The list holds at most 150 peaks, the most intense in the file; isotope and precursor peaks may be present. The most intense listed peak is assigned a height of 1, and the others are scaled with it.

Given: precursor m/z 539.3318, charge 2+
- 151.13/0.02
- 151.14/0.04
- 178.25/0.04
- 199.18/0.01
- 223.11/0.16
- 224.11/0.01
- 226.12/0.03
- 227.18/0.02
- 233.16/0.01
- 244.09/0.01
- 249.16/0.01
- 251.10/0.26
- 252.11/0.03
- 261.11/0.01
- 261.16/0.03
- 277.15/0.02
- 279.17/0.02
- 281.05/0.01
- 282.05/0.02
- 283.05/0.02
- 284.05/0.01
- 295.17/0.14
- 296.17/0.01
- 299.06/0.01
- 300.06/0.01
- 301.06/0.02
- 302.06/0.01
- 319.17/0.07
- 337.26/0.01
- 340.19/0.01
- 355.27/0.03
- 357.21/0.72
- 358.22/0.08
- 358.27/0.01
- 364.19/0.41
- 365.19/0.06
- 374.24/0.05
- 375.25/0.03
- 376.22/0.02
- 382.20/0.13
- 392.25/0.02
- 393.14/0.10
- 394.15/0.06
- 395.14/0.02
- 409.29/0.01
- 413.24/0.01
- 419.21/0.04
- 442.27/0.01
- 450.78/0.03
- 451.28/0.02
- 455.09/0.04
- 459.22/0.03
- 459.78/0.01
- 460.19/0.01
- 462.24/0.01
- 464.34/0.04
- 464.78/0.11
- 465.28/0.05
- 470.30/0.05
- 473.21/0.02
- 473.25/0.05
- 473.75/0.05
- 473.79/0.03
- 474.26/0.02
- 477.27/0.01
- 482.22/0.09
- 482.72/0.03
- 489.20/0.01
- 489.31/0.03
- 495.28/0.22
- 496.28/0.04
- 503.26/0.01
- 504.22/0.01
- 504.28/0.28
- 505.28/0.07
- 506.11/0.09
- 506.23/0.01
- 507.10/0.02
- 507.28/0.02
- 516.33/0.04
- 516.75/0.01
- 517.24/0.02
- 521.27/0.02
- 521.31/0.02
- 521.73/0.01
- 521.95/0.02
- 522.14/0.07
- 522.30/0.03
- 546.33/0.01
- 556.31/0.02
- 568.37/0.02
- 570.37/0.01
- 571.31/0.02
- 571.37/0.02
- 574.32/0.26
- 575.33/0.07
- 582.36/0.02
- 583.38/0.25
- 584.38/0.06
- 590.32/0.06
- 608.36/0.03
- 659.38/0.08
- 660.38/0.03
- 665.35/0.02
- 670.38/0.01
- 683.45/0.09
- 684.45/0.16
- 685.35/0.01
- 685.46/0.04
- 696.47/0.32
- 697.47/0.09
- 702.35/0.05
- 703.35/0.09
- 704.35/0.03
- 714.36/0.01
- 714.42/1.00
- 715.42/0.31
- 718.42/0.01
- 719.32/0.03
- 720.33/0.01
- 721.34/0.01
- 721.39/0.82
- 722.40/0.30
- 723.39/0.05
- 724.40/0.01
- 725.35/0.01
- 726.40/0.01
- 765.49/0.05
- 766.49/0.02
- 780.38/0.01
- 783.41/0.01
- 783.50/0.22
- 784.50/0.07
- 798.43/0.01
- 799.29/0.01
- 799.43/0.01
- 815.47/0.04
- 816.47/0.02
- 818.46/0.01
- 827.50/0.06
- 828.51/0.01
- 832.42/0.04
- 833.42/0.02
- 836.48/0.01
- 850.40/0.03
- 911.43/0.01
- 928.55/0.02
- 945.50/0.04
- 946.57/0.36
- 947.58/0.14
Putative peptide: KLLDILSYL
Assignment confidence: near certain
Elemental formula: C52H88N10O14; Calculated mass: 1076.6481 Da; Error: +0.8 ppm; Bond coverage: 7 of 8; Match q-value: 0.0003; Protein match: Mitochondrial ribonuclease P catalytic subunit (PRORP, O15091); Location: 300-308; Protein's organism: Homo sapiens; Precursor neutral mass: 1076.649 Da; Order taken from the database: K1-L2
Peaks accounted for:
* 295.17 = y2+
* 382.20 = y3+
* 495.28 = y4+
* 608.36 = y5+
* 836.48 = y7+
* 355.27 = b3+
* 470.30 = b4+
* 583.38 = b5+
* 696.47 = b6+
* 783.50 = b7+
* 392.25 = b7++
* 946.57 = b8+
* 473.79 = b8++
* 277.15 = y2-H2O+
* 364.19 = y3-H2O+
* 477.27 = y4-H2O+
* 818.46 = y7-H2O+
* 337.26 = b3-H2O+
* 765.49 = b7-H2O+
* 928.55 = b8-H2O+
* 464.78 = b8-H2O++
* 296.17 = y2+ 13C
* 365.19 = y3-H2O+ 13C
* 465.28 = b8-H2O++ 13C
* 496.28 = y4+ 13C
* 584.38 = b5+ 13C
* 697.47 = b6+ 13C
* 766.49 = b7-H2O+ 13C
* 784.50 = b7+ 13C
* 947.58 = b8+ 13C
Further peaks fit a co-eluting peptide: SYIPLFPQL [z=2] - b2+ 251.10, y3+ 357.21, y4+ 504.28, b5+ 574.32, y6+ 714.42, b6+ 721.39, y7+ 827.50

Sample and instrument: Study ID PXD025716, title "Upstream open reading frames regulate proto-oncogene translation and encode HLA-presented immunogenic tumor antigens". The sample analysed here came from Homo sapiens. Immunopeptidome study searching for HLA class I ligands derived from upstream open reading frames (uORFs) in malignant and benign tissues to find tumor-associated antigens. This deposit holds only benign CD34-enriched hematopoietic progenitor cells from five donors, each measured in 3 to 5 technical replicate injections. Recorded for this sample: material: CD34-enriched hematopoietic progenitor cells from mobilized blood; clinical group: benign (no hematological malignancy); extract: HLA class I peptides (W6/32 immunoaffinity); method: nano-LC-MS/MS, Orbitrap Fusion Lumos, CID, positive. Take into account that no protease digestion was applied to these peptides. Fragmentation technique: CID.